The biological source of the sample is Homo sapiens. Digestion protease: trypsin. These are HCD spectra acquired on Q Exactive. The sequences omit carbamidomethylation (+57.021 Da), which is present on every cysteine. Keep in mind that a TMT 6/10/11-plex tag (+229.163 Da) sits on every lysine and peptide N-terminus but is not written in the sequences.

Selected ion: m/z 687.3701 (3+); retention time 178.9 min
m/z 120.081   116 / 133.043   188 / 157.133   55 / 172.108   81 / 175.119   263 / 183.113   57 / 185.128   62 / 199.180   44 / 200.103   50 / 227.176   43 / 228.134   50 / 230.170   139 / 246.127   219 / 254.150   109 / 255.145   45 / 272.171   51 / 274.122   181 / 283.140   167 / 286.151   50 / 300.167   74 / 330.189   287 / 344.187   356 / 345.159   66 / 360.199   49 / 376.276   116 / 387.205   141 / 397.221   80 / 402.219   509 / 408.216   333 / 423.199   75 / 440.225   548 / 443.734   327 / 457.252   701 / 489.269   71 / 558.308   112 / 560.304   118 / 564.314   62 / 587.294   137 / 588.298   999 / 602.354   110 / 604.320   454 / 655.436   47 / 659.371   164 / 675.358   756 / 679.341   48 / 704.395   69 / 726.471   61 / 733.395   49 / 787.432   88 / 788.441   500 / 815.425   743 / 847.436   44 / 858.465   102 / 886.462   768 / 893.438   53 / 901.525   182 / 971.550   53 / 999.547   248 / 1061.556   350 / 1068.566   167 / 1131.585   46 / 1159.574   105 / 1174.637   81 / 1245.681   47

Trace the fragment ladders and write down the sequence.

A precursor at m/z 687.3701 with charge 3+ means a neutral mass of 2059.088 Da.

Stepping through the y ions from the C-terminus, beginning from water plus a proton (19.018):
y1 175.119: +156.101 = R
y3 360.199: +185.080 = a gap that may be A + N, or G + Q (this step gives no order)
y4 457.252: +97.053 = P
y5 604.320: +147.068 = F
y6 675.358: +71.038 = A
y7 788.441: +113.083 = L/I
y8 901.525: +113.084 = L/I
y9 1061.556: +160.031 = C(+57.02)
y10 1174.637: +113.081 = L/I
y11 1245.681: +71.044 = A
Delta (MH+ - last y): 814.41 = a stretch that the mass alone does not identify

Starting from a proton (1.007), the b series reads from the N-terminus:
b2 402.219: +401.212 = a gap that may be D + G, after taking off the terminal +229.16 (this step gives no order)
b3 588.298: +186.079 = W
b5 815.425: +227.127 = a gap that may be A + R, or L/I + N, or Q + V (this step gives no order)
b6 886.462: +71.037 = A
b7 999.547: +113.085 = L/I
b8 1159.574: +160.027 = C(+57.02)

That gives {401.212}W{227.127}ALCLLAFP{185.080}R; these steps do not settle the rest. Each L may be isoleucine.

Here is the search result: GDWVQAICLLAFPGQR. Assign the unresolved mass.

401.212: [TMT6plex]-GD, 401.211 by calculation
227.127: VQ, 227.127 by calculation
185.080: GQ, 185.080 by calculation
Its calculated mass is 2059.088 Da, and the precursor gives 2059.088.

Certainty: very high, 99%
Fragment assignments: 588.30 (b3); 886.46 (b6); 675.36 (y6); 815.43 (b5); 457.25 (y4); 440.23 (y4-NH3); 402.22 (b2); 788.44 (y7); 604.32 (y5); 1061.56 (y9); 175.12 (y1); 999.55 (b7); 246.13 (internal-IC-CO); 133.04 (imm C(cam)); 901.53 (y8); 274.12 (internal-IC); 283.14 (internal-PGQ); 387.21 (internal-ICL); 230.17 (intact tag); 587.29 (y5-NH3); 560.30 (a3); 120.08 (imm F); 1159.57 (b8); 858.47 (a6); 787.43 (a5); 1174.64 (y10); 172.11 (internal-QA-CO); 345.16 (internal-AIC); 185.13 (internal-AI); 157.13 (internal-AI-CO); 971.55 (a7); 200.10 (internal-QA); 286.15 (y2-NH3); 228.13 (internal-VQ); 360.20 (y3); 1245.68 (y11); 1131.59 (a8); 199.18 (internal-LL-CO); 227.18 (internal-LL)